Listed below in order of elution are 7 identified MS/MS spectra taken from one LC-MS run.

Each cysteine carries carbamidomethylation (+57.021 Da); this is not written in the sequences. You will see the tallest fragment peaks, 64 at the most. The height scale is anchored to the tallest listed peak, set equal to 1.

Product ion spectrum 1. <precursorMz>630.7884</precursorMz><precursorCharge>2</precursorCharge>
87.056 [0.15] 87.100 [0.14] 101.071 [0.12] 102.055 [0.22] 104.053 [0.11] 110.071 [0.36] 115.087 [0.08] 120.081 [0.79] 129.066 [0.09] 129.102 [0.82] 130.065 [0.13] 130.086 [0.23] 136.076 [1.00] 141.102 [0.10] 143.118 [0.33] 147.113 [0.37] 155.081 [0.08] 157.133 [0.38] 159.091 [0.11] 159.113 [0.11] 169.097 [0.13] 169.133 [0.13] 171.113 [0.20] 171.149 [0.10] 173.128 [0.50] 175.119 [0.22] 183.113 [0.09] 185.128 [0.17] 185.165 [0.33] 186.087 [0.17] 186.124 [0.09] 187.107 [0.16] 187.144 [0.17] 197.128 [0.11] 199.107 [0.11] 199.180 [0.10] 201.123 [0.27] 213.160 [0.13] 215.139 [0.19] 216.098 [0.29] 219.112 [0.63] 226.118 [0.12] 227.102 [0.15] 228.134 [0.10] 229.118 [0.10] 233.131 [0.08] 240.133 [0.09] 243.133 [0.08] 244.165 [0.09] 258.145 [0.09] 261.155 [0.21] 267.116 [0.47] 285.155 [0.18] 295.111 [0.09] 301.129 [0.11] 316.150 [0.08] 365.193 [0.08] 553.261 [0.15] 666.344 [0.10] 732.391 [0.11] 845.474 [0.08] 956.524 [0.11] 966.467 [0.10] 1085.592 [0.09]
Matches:
1. YMNWLYENK	0.99
Precursor mass error: -1.8 ppm | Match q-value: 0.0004 | Protein's organism: Acetivibrio thermocellus
Fragment ions: immonium N = 87.056, immonium E = 102.055, immonium M = 104.053, y1-H2O = 129.102, y1-NH3 = 130.086, immonium Y = 136.076, y1 = 147.113, immonium W = 159.091, y2 = 261.155, a2 = 267.116, b2 = 295.111, y4 = 553.261, y5 = 666.344, y7 = 966.467

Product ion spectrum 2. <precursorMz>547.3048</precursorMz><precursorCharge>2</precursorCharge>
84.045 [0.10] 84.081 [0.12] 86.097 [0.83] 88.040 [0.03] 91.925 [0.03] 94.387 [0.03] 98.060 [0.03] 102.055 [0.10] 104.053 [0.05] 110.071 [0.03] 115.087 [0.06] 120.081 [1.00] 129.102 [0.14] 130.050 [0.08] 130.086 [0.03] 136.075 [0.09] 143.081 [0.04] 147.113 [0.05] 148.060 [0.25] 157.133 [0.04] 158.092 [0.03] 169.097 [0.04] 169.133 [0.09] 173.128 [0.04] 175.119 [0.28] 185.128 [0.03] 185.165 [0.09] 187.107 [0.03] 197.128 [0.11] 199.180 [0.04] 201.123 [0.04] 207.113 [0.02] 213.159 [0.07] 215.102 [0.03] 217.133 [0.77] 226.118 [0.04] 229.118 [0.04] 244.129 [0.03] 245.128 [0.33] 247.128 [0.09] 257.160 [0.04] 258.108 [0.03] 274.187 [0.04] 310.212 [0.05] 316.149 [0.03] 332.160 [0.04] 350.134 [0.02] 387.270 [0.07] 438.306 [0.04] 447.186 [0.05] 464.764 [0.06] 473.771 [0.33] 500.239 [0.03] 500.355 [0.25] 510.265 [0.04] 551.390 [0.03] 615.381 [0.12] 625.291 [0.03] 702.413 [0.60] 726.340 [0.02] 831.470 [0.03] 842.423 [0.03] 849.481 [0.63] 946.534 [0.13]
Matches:
1. FPFSDIIVR	0.99
Precursor mass error: -1.6 ppm | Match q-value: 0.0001 | Protein's organism: Coprothermobacter proteolyticus
Fragment ions: immonium L/I = 86.097, immonium D = 88.040, immonium F = 120.081, y1-NH3 = 158.092, y1 = 175.119, IV-CO internal = 185.165, DI-CO internal = 201.123, IV internal = 213.159, a2 = 217.133, DI internal = 229.118, b2 = 245.128, y2-NH3 = 257.160, y2 = 274.187, SDI internal = 316.149, PFS internal = 332.160, FSD internal = 350.134, y3 = 387.270, PFSD internal = 447.186, y8-H2O(2+) = 464.764, y8(2+) = 473.771, y4 = 500.355, y5 = 615.381, y6 = 702.413, y7-H2O = 831.470, y7 = 849.481, y8 = 946.534

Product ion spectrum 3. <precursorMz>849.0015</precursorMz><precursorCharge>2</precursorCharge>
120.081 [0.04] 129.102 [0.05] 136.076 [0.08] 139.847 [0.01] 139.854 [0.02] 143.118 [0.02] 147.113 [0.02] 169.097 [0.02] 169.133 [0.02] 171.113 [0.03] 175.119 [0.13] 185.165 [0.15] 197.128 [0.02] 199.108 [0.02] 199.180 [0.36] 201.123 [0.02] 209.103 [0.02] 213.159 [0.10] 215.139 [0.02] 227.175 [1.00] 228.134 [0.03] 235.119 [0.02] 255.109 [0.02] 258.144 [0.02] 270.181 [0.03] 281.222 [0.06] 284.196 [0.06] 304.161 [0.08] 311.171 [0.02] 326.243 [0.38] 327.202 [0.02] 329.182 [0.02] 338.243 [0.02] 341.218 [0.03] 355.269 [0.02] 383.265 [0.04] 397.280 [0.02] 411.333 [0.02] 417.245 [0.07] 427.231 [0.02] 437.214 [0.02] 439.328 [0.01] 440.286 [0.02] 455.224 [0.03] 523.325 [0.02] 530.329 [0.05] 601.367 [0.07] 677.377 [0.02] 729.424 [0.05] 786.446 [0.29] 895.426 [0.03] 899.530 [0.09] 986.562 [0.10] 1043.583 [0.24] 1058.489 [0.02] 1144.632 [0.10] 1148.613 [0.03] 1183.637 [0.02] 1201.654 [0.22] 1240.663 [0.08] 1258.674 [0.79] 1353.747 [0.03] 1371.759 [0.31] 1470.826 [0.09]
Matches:
1. ILVIGGTGSIGQALIER	0.99
Precursor mass error: +0.1 ppm | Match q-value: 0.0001 | Protein's organism: Acetivibrio thermocellus
Fragment ions: IG-CO internal = 143.118, IG internal = 171.113, y1 = 175.119, LV-CO internal = 185.165, a2 = 199.180, SI internal = 201.123, LV internal = 213.159, b2 = 227.175, IGG internal = 228.134, GSI internal = 258.144, VIG internal = 270.181, y2 = 304.161, b3 = 326.243, VIGG internal = 327.202, IGGT internal = 329.182, LVIG internal = 383.265, a4 = 411.333, y3 = 417.245, b4 = 439.328, y4 = 530.329, y5 = 601.367, y14-H2O(2+) = 677.377, y6 = 729.424, y7 = 786.446, y8 = 899.530, y9 = 986.562, y10 = 1043.583, y11 = 1144.632, y12-H2O = 1183.637, y12 = 1201.654, y13-H2O = 1240.663, y13 = 1258.674, y14-H2O = 1353.747, y14 = 1371.759, y15 = 1470.826

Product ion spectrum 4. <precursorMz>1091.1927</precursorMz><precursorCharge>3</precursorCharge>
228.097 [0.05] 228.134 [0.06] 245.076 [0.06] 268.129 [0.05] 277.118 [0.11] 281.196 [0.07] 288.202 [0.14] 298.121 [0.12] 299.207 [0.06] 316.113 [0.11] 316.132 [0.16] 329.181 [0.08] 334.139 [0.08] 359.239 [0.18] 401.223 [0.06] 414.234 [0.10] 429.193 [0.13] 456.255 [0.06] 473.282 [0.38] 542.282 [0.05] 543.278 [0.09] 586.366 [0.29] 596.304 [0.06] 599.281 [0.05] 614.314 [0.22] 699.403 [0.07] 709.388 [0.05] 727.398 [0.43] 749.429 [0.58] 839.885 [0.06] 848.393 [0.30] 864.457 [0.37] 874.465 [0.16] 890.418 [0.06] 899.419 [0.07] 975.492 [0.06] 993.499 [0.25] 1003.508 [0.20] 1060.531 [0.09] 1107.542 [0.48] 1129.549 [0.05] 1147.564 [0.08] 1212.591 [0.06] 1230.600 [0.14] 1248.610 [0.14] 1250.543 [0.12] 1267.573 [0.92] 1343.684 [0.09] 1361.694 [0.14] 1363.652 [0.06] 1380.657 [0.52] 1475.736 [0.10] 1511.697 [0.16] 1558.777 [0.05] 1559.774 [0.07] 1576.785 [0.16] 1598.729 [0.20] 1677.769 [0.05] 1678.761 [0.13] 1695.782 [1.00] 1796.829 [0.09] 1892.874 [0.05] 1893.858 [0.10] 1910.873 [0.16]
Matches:
1. GKLDEAIFEGSTINTPSMLCNEDYLNALR	0.99
Precursor mass error: +0.8 ppm | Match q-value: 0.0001 | Protein's organism: Acetivibrio thermocellus
Fragment ions: IN internal = 228.134, DE internal = 245.076, FE internal = 277.118, b3-H2O = 281.196, y2 = 288.202, PSM-H2O internal = 298.121, b3 = 299.207, DEA internal = 316.113, PSM internal = 316.132, TIN internal = 329.181, FEG internal = 334.139, y3 = 359.239, b4 = 414.234, y4-NH3 = 456.255, y4 = 473.282, b5 = 543.278, y5 = 586.366, b6-H2O = 596.304, b6 = 614.314, a7 = 699.403, b7-H2O = 709.388, b7 = 727.398, y6 = 749.429, y14-NH3(2+) = 839.885, y14(2+) = 848.393, y7 = 864.457, b8 = 874.465, y8-H2O = 975.492, y8 = 993.499, b9 = 1003.508, b10 = 1060.531, y9 = 1107.542, b11-H2O = 1129.549, b11 = 1147.564, b12-H2O = 1230.600, b12 = 1248.610, y10-NH3 = 1250.543, y10 = 1267.573, b13-H2O = 1343.684, b13 = 1361.694, y11 = 1380.657, b14 = 1475.736, y12 = 1511.697, b15-H2O = 1558.777, b15-H2O isotope = 1559.774, b15 = 1576.785, y13 = 1598.729, y14-H2O = 1677.769, y14-NH3 = 1678.761, y14 = 1695.782, y15 = 1796.829, y16-H2O = 1892.874, y16-NH3 = 1893.858, y16 = 1910.873

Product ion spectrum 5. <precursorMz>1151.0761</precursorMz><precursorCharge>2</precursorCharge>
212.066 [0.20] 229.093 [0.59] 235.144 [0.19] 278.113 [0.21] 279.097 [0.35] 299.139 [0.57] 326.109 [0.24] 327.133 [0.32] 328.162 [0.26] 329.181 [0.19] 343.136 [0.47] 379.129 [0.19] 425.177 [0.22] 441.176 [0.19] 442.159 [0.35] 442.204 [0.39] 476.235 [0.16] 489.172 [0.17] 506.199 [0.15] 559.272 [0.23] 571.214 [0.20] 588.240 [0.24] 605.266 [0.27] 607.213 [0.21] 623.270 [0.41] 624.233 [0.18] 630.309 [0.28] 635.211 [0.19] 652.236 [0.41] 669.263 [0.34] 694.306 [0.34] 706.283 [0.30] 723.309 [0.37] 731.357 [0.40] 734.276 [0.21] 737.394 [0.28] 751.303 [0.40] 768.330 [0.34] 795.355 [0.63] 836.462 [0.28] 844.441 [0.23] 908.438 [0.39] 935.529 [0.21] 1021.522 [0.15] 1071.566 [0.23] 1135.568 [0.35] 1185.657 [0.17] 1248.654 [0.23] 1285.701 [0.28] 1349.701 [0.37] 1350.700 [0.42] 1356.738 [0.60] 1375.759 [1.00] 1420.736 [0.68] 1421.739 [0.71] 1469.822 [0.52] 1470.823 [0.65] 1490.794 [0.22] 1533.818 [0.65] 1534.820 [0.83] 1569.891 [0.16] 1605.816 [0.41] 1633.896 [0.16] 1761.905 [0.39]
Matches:
1. YYNNNVIATLNLLTAM[Oxidation]EEAK	0.99
Precursor mass error: +0.8 ppm | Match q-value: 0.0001 | Protein's organism: Acetivibrio thermocellus
Fragment ions: a2 = 299.139, b2 = 327.133, NNV internal = 328.162, y3-H2O = 329.181, NNN internal = 343.136, b3 = 441.176, NNNV internal = 442.204, y4 = 476.235, YNNN internal = 506.199, y5-CH4SO = 559.272, y5 = 623.270, y6-CH4SO = 630.309, b5-NH3 = 652.236, b5 = 669.263, y6 = 694.306, y7-CH4SO = 731.357, b6-NH3 = 751.303, b6 = 768.330, y7 = 795.355, y8-CH4SO = 844.441, y8 = 908.438, y9 = 1021.522, y10-CH4SO = 1071.566, y10 = 1135.568, y11 = 1248.654, y12-CH4SO = 1285.701, y12 = 1349.701, y12 isotope = 1350.700, y13-CH4SO = 1356.738, y13 = 1420.736, y13 isotope = 1421.739, y14-CH4SO = 1469.822, y14-CH4SO isotope = 1470.823, y14 = 1533.818, y14 isotope = 1534.820, b16-CH4SO = 1761.905

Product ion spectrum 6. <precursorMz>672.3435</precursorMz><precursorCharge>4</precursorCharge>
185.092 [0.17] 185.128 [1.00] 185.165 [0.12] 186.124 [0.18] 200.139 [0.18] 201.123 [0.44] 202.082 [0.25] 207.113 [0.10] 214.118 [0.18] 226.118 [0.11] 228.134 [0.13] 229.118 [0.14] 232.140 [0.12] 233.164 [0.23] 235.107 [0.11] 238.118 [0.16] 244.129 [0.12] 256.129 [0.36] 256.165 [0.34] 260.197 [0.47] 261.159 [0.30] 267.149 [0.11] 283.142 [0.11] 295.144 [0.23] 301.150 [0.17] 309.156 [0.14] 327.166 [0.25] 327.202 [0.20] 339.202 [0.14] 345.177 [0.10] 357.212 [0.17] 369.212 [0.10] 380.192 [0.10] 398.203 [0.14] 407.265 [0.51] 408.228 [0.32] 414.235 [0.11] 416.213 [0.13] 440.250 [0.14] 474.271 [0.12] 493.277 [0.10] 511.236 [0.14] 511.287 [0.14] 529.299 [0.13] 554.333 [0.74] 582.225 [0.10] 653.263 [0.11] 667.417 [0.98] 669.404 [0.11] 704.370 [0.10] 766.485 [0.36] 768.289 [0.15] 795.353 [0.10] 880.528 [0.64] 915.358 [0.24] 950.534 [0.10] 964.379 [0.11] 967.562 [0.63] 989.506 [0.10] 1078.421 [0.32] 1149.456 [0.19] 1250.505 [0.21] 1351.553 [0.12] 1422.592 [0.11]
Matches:
1. IAATTAYFDAHGSGENLSNVLFFLK	0.90
Precursor mass error: +0.4 ppm | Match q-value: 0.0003 | Protein's organism: Acetivibrio thermocellus
Fragment ions: b2 = 185.128, NV-CO internal = 186.124, NL-CO internal = 200.139, LS internal = 201.123, SN internal = 202.082, AY-CO internal = 207.113, NV internal = 214.118, AAT-H2O internal = 226.118, NL internal = 228.134, LF-CO internal = 233.164, AY internal = 235.107, AAT internal = 244.129, b3 = 256.165, y2 = 260.197, LF internal = 261.159, FF-CO internal = 267.149, SNV-H2O internal = 283.142, FF internal = 295.144, SNV internal = 301.150, NVL internal = 327.202, b4-H2O = 339.202, AATT internal = 345.177, b4 = 357.212, y3 = 407.265, LFF internal = 408.228, LSNV internal = 414.235, b5-H2O = 440.250, NVLF internal = 474.271, b6-H2O = 511.287, b6 = 529.299, y4 = 554.333, y5 = 667.417, y6 = 766.485, b16-NH3(2+) = 795.353, y7 = 880.528, y8-NH3 = 950.534, y8 = 967.562

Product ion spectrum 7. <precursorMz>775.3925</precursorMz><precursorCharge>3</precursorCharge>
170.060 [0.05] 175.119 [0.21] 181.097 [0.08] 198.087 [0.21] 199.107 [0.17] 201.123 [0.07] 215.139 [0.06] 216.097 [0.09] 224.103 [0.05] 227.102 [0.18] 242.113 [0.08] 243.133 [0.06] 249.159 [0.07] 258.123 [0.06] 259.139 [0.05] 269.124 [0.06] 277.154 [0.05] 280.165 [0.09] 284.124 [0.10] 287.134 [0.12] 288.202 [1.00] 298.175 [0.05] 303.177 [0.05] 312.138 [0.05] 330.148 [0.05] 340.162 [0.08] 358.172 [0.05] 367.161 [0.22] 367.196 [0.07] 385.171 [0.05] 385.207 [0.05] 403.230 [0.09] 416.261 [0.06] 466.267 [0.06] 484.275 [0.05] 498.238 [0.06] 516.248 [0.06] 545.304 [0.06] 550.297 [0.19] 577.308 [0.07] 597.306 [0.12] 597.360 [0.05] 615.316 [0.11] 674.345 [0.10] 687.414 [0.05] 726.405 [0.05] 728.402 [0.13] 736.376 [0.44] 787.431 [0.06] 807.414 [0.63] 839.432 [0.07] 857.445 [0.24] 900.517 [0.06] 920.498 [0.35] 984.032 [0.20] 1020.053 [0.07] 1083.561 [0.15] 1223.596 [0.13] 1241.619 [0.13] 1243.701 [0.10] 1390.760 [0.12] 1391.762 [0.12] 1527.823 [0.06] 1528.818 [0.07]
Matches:
1. MPTVSVIEPEGTYLAWFDIR	0.99
Precursor mass error: -0.1 ppm | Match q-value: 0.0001 | Protein's organism: Coprothermobacter proteolyticus
Fragment ions: y1 = 175.119, PT-H2O internal = 181.097, PT internal = 199.107, TV internal = 201.123, IE-CO internal = 215.139, EP internal = 227.102, IE internal = 243.133, YL-CO internal = 249.159, AW internal = 258.123, YL internal = 277.154, PTV-H2O internal = 280.165, PEG internal = 284.124, y2 = 288.202, PTV internal = 298.175, b3-H2O = 312.138, b3 = 330.148, PEGT internal = 385.171, PTVS internal = 385.207, y3 = 403.230, PTVSV internal = 484.275, b5-H2O = 498.238, b5 = 516.248, y4 = 550.297, b6-H2O = 597.306, PTVSVI internal = 597.360, b6 = 615.316, b7 = 728.402, y5 = 736.376, y6 = 807.414, b8-H2O = 839.432, b8 = 857.445, y7 = 920.498, b12-H2O = 1223.596
Likely interfering peptide: GSAAAPTAGLHFTLELLEELAGR, charge 3, m/z 775.42; its peaks: b3 = 216.097, b4 = 287.134, y3 = 303.177, b5 = 358.172, y4 = 416.261, y5 = 545.304, y6 = 674.345, y7 = 787.431, y8 = 900.517, y12 = 1390.760, y13 = 1527.823

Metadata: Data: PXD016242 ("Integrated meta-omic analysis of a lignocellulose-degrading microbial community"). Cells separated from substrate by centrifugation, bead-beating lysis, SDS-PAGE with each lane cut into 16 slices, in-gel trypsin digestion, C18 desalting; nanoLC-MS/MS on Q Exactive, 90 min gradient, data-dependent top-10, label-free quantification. Recorded for this sample: organism: SEM1b microbial consortium (Ruminiclostridium thermocellum, Coprothermobacter proteolyticus, Methanothermobacter thermautotrophicus and others); material: cells from culture; medium: spruce cellulose medium; time: 13 h. Peptides were produced with trypsin as the protease. Mass spectrometer Q Exactive, fragmentation HCD.